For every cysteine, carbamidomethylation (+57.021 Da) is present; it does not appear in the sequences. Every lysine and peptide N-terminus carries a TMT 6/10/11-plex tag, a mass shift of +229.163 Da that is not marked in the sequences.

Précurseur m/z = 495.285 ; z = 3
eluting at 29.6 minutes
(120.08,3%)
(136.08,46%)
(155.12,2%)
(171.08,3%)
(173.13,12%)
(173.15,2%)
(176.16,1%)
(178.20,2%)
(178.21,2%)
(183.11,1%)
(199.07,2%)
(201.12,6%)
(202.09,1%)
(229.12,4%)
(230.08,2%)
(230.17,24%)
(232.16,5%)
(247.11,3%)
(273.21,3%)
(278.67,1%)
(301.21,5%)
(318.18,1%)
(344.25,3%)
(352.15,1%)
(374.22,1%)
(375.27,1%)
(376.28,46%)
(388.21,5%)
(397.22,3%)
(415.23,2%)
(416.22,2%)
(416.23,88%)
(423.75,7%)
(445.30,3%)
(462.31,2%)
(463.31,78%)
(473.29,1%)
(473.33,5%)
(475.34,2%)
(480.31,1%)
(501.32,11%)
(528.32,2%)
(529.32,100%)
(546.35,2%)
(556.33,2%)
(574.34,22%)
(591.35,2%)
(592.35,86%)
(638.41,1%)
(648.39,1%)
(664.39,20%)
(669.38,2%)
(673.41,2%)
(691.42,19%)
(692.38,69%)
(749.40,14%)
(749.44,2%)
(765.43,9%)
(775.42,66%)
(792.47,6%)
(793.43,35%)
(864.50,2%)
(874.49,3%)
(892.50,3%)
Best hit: ADLYTVESK
Probability: 0.99
Mods: only the fixed ones | Bond coverage: 8 of 8 | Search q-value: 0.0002 | Protein: Omega-amidase NIT2 (Nit2, Q9JHW2) | Precursor neutral mass: 1482.833 Da | Order not shown by the fragments: none
Annotated peaks: imm(Y) (136.08), int(TV-CO) (173.13), int(TV-H2O) (183.11), int(TV) (201.12), int(DL) (229.12), intact tag (230.17), y2^2+ (232.16), a1 (273.21), b1 (301.21), y1 (376.28), b2 (416.23), y2-H2O (445.30), y2 (463.31), a3 (501.32), b3 (529.32), y3-H2O (574.34), y3 (592.35), a4 (664.39), y4-H2O (673.41), y4 (691.42), b4 (692.38), a5 (765.43), b5-H2O (775.42), y5 (792.47), b5 (793.43), a6 (864.50), b6-H2O (874.49), b6 (892.50)

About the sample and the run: Taxonomy: Mus musculus. Sample details: run type: fraction series; material: liver; genotype: Hlcs floxed; time: 24 h fasted; tmt mix: eGFP-injected control and iCre-injected Hlcs liver knockout; fraction: 1. Proteins were cut into peptides with trypsin. Mass spectrometer: Orbitrap Fusion Lumos. Fragmentation method: HCD.